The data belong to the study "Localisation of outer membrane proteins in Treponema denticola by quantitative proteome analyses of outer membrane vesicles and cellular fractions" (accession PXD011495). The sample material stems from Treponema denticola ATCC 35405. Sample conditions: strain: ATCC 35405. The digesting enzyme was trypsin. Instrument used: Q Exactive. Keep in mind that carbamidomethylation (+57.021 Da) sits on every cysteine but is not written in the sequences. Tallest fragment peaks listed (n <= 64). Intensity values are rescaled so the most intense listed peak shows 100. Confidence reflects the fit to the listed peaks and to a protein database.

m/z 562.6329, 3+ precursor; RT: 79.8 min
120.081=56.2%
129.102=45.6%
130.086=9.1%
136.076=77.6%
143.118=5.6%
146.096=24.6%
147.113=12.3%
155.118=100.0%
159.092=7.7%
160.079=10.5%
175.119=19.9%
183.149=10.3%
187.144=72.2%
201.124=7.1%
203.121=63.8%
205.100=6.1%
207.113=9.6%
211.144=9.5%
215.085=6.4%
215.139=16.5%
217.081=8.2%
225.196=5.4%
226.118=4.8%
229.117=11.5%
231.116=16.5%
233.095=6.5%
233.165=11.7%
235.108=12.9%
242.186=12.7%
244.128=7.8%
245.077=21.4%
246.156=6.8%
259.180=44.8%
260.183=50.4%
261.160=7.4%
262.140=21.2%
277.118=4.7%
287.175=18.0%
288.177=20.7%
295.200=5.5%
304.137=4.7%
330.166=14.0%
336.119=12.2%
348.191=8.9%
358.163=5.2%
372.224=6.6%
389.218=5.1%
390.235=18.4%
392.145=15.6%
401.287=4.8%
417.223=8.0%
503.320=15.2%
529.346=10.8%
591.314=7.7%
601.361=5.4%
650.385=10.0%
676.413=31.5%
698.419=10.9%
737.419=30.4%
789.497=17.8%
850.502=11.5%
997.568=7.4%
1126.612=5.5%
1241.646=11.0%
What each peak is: 120.08 is Imm-F, 129.10 is y1-H2O, 130.09 is y1-NH3, 147.11 is y1, 203.12 is a2, 231.12 is b2, 244.13 is y2-H2O, 262.14 is y2, 330.17 is internal TLD, 348.19 is internal FIS, 358.16 is internal LDE, 372.22 is y3-H2O, 390.24 is y3, 392.15 is internal DEF, 503.32 is y4, 650.39 is y5, 737.42 is y6, 850.50 is y7, 997.57 is y8, 1126.61 is y9, 1241.65 is y10
Peptide: VMTLDEFISFLKDK
Confidence in the match: 99%
Modified residues: none
Calculated mass: 1684.8746 Da
Backbone bonds with an ion: 11 of 13
From protein: Threonine--tRNA ligase (thrS, Q73NR2)
Protein's organism: Treponema denticola
Precursor neutral mass: 1684.877 Da
Order not fixed by the main ion series: V1-M2, T3-L4